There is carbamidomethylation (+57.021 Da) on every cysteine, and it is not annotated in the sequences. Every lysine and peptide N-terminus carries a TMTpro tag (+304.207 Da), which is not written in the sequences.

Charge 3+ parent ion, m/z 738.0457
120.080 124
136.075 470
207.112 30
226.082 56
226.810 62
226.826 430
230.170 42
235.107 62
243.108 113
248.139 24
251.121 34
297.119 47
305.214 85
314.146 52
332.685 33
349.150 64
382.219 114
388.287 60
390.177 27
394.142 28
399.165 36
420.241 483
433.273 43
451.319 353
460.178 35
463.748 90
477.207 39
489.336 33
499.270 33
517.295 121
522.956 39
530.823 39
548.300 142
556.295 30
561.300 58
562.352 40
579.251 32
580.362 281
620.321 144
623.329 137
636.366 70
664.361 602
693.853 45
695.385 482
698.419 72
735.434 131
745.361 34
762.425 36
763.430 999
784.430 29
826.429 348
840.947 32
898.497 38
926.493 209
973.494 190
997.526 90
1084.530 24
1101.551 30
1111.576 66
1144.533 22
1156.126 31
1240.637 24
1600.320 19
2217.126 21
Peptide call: DPFVYANQFMDEK - very strong, 99%
Modifications: only the fixed ones
Chemical formula: C89[13C]14H152N18[15N]4O29S
Mass error: -0.7 ppm
Matched intensity: 72%
Cleavages seen: 12 of 12
Protein: Uncharacterized protein (Bd3010, Q6MIY4)
Protein's organism: Bdellovibrio bacteriovorus
Residues whose order the peaks leave open: none
What each peak is: 120.080 Imm-F | 136.075 Imm-Y | 207.112 int. YA-CO | 235.107 int. YA | 243.108 int. NQ | 305.214 cleaved tag | 314.146 int. ANQ | 349.150 int. YAN | 390.177 int. NQF | 394.142 int. FMD | 420.241 b1 | 451.319 y1 | 477.207 int. YANQ | 517.295 b2 | 562.352 y2-H2O | 580.362 y2 | 636.366 a3 | 664.361 b3 | 695.385 y3 | 735.434 a4 | 763.430 b4 | 826.429 y4 | 898.497 a5 | 926.493 b5 | 973.494 y5 | 997.526 b6 | 1084.530 y6-NH3 | 1101.551 y6 | 1111.576 b7

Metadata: The sample was sourced from Bdellovibrio bacteriovorus HD100. Recorded for this sample: strain: HD100 and K-12 MG1655; material: cell pellet; genotype: wild type; medium: Ca/HEPES buffer. Proteolysis: trypsin. Spectra were acquired on Orbitrap Fusion Lumos.